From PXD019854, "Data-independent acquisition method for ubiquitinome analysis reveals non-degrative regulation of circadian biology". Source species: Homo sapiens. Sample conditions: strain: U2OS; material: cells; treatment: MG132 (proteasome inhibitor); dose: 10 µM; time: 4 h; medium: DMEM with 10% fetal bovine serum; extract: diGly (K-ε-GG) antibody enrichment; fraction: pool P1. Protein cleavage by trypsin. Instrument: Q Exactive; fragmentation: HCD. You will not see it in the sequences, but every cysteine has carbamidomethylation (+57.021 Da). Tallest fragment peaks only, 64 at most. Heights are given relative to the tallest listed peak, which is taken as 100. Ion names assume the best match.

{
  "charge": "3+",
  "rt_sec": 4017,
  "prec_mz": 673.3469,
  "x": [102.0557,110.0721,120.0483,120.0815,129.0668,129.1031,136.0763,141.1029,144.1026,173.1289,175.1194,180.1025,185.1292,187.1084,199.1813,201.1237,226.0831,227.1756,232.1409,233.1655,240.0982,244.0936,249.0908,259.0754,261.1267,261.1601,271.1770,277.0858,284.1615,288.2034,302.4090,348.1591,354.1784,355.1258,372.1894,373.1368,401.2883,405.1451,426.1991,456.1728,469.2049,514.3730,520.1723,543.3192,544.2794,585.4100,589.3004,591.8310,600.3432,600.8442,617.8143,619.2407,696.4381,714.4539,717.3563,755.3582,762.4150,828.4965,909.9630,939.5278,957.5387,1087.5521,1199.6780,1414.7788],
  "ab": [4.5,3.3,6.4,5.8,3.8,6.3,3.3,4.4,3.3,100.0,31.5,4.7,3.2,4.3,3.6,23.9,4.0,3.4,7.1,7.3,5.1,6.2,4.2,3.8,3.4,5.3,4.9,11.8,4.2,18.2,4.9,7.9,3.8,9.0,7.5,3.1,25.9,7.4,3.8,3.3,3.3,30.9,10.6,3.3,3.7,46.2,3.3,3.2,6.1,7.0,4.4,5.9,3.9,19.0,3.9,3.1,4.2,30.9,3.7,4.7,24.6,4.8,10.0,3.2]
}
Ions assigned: y1 +R 175.1194, y2 +L 288.2034, y3 +L 401.2883, y4 +L 514.3730, y5 +A 585.4100, y6 +E 714.4539, y7 +N 828.4965, y8 +E 957.5387, y9 +K[+114.0429] 1199.6780, y9^2+ 600.3432, b2 +SL 201.1237, b3 +M[+15.9949] 348.1591, y2-NH3 271.1770, y6-H2O 696.4381, y8-H2O 939.5278, y9-NH3^2+ 591.8310, y12-H2O^2+ 762.4150, b3-CH4SO 284.1615, b7-CH4SO 755.3582, a2 173.1289, int. AL 185.1292, int. LL-CO 199.1813, int. LL 227.1756, int. QD 244.0936, int. M[+15.9949]E-CO 249.0908, int. M[+15.9949]E-H2O 259.0754, int. LM[+15.9949] 261.1267, int. M[+15.9949]E 277.0858, int. K[+114.0429]E-H2O 354.1784, int. EQD-H2O 355.1258, int. K[+114.0429]E 372.1894, int. EQD 373.1368, int. M[+15.9949]EQ 405.1451, int. M[+15.9949]EQD 520.1723, imm. E 102.0557, y9^2+ isotope 600.8442
Proposed peptides:
  SLM[+15.9949]EQDVK[+114.0429]ENEALLLR, probability 0.99
Modifications: oxidation on M3 and a diglycine remnant of ubiquitin on K8
Precursor mass error: +1.9 ppm
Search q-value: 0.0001
Protein's organism: Homo sapiens
Order not fixed by the main ion series: S1-L2, E4-V7